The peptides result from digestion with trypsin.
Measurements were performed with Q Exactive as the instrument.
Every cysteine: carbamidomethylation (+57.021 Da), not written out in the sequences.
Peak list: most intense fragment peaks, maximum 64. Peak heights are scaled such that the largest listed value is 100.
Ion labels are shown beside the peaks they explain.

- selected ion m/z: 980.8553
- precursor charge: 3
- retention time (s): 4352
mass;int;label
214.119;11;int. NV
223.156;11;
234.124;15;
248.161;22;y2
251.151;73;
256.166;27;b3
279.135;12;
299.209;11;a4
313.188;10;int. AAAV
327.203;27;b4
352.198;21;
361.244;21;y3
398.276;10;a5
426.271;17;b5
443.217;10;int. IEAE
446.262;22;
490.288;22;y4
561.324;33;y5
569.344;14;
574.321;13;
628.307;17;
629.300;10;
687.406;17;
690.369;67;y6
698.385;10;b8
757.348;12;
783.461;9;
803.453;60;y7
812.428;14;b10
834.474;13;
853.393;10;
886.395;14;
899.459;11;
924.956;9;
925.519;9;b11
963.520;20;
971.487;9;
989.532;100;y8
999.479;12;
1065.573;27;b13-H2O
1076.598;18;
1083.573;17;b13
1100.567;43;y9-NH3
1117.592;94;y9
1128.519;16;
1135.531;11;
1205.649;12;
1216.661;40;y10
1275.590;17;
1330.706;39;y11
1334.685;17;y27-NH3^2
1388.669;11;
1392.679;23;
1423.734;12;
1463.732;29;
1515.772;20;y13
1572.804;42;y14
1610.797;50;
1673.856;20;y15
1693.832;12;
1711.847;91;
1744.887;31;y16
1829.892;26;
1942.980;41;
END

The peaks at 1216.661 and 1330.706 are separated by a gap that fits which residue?
Between the peaks lies a gap of 114.045, matching asparagine (N), for which the residue mass is 114.043.

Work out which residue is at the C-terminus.
Lysine (K).

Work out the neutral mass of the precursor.
2939.544 Da, the result of (m/z minus 1.00728) times 3.

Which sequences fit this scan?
{"LAAAVSNAGGLGTIATGGQNVQWIEAEITK": "99%"}
Another precursor seems to contribute: LHTFEEEIEFIQGLEK, 2+, precursor 981.50. Ions: b2 251.151, b3 352.198, y4 446.262, y5 574.321, b5 628.307, y6 687.406, b6 757.348, y7 834.474, b7 886.395, y8 963.520, b8 999.479, y9 1076.598, b9 1128.519, y10 1205.649, b10 1275.590, b11 1388.669, y12 1463.732, y13 1610.797, y14 1711.847